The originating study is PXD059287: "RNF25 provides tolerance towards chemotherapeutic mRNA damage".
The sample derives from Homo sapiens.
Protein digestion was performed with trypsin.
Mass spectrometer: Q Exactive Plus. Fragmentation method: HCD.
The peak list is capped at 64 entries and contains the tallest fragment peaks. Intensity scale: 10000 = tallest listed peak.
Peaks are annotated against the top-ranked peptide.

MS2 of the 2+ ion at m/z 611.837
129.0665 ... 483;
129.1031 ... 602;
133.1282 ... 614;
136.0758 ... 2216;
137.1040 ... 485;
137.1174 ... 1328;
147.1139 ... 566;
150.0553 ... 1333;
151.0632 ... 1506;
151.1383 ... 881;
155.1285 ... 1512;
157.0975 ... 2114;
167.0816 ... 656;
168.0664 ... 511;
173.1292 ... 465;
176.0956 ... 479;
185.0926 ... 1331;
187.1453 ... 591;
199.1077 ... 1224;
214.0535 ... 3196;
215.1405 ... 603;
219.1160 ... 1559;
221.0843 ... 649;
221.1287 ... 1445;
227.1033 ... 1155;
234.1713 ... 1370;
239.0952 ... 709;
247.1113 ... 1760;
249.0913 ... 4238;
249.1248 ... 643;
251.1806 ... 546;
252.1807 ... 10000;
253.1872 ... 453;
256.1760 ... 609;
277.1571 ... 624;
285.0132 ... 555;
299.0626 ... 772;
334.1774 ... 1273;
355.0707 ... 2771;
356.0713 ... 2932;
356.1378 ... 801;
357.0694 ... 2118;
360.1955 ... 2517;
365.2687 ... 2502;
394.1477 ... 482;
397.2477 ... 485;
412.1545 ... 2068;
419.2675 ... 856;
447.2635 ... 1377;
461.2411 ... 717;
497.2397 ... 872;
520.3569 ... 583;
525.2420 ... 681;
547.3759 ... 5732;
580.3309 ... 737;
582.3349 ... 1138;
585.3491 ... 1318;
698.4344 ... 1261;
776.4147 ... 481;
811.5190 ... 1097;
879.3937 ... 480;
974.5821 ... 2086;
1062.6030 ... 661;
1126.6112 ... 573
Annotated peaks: 155.1285 y1 +K[Label:13C(6)15N(2)], 252.1807 y2 +P, 365.2687 y3 +I, 585.3491 y5 +GY, 698.4344 y6 +L, 811.5190 y7 +L, 974.5821 y8 +Y, 249.0913 b2 +TM[Oxidation], 412.1545 b3 +Y, 525.2420 b4 +L, 137.1174 y1-H2O, 234.1713 y2-H2O, 185.0926 b2-CH4SO, 394.1477 b3-H2O, 461.2411 b4-CH4SO, 334.1774 int(LGY), 447.2635 int(YLLG), 136.0758 Imm-Y
Call: TM[Oxidation]YLLGYIPK[Label:13C(6)15N(2)] [high, 99%]
Monoisotopic mass: 1221.6559 Da; Explained intensity: 42%; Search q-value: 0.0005; Protein: Coatomer subunit beta' (COPB2, P35606); Residues: 560-569; Organism: Homo sapiens; Stretches of unproven order: T1-M2, G6-Y7